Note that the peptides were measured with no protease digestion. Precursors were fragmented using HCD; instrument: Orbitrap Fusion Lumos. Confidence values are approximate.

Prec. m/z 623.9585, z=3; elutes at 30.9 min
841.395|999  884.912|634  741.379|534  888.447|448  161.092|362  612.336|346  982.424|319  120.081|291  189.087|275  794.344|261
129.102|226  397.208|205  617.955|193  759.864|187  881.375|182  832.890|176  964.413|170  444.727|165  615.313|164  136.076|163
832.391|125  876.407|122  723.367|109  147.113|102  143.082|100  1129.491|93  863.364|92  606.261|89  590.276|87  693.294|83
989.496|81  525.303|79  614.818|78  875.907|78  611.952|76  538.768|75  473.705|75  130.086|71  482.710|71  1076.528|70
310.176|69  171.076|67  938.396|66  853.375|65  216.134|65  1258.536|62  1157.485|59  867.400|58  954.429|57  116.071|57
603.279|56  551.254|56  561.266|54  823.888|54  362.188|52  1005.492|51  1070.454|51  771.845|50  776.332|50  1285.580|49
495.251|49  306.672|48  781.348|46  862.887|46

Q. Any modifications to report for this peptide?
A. No reportable modification.

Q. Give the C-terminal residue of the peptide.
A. K (lysine).

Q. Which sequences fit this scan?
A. TSYNRGDSTFESKSYK, very strong

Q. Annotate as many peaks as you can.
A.
ion	m/z
y1	147.113
y2	310.176
y3	397.208
y4	525.303
y5	612.336
y5++	306.672
y6	741.379
y7	888.447
y7++	444.727
y8	989.496
y8++	495.251
y9	1076.528
y9++	538.768
y13++	759.864
y14++	841.395
y14+++	561.266
y15++	884.912
y15+++	590.276
b2	189.087
b7	794.344
b8	881.375
b9	982.424
b10	1129.491
b11	1258.536
y1-H2O	129.102
y1-NH3	130.086
y6-H2O	723.367
y6-H2O++	362.188
y14-H2O++	832.391
y14-NH3++	832.890
y15-H2O++	875.907
b2-H2O	171.076
b7-H2O	776.332
b8-H2O	863.364
b9-H2O	964.413
b9-H2O++	482.710
b14-H2O++	771.845
b15-H2O++	853.375
a2	161.092
a9	954.429
prec-H2O+++	617.955
int(SK)	216.134
Imm-F	120.081
Imm-Y	136.076
y15-H2O++ M+1	876.407